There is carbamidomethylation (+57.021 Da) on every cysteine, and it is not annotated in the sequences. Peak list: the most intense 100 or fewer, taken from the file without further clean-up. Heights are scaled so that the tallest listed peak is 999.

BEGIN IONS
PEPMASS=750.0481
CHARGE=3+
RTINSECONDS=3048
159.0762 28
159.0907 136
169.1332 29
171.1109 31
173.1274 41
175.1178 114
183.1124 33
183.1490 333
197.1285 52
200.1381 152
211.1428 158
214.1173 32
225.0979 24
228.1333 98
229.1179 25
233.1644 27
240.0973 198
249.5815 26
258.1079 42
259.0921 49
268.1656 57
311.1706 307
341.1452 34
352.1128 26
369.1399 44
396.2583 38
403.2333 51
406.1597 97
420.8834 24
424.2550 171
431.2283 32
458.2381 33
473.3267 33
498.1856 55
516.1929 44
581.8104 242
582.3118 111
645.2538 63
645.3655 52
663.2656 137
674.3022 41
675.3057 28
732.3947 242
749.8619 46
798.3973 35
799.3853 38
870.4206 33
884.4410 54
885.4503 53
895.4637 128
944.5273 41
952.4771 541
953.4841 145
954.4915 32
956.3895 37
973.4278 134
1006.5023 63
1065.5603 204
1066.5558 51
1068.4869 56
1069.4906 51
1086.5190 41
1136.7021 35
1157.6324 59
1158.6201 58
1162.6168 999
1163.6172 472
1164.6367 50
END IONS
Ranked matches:
  EQEEFPVNIPLGYSTQQLR	secure
Chemical formula: C100H154N26O33
Calculated mass: 2247.1172 Da
Bonds covered: 11 of 18
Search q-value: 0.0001
Measured neutral mass: 2247.122 Da
Order taken from the database: E1-Q2, P6-N8, T15-L18
Identified fragments: 169.1332 int PV-CO, 171.1109 int LG, 175.1178 y1, 183.1490 int IP-CO, 197.1285 int PV, 200.1381 int NI-CO, 211.1428 int IP, 214.1173 int VN, 228.1333 int NI, 240.0973 b2-H2O, 258.1079 b2, 259.0921 int EE, 268.1656 int PLG, 311.1706 int PVN, 369.1399 b3-H2O, 406.1597 int EEF, 424.2550 int PVNI, 431.2283 int PLGY, 458.2381 int FPVN, 498.1856 b4-H2O, 516.1929 b4, 581.8104 y10^2, 582.3118 y10^2 M+1, 645.2538 b5-H2O, 645.3655 y5, 663.2656 b5, 732.3947 y6, 895.4637 y7, 952.4771 y8, 953.4841 y8 M+1, 954.4915 y8 M+2, 956.3895 b8-NH3, 973.4278 b8, 1065.5603 y9, 1066.5558 y9 M+1, 1068.4869 b9-H2O, 1069.4906 b9-H2O M+1, 1086.5190 b9, 1162.6168 y10, 1163.6172 y10 M+1

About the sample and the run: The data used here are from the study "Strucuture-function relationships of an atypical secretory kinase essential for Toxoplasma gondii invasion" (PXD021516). Species: Toxoplasma gondii GT1. enzyme=trypsin. Mass spectrometer used: Q Exactive Plus.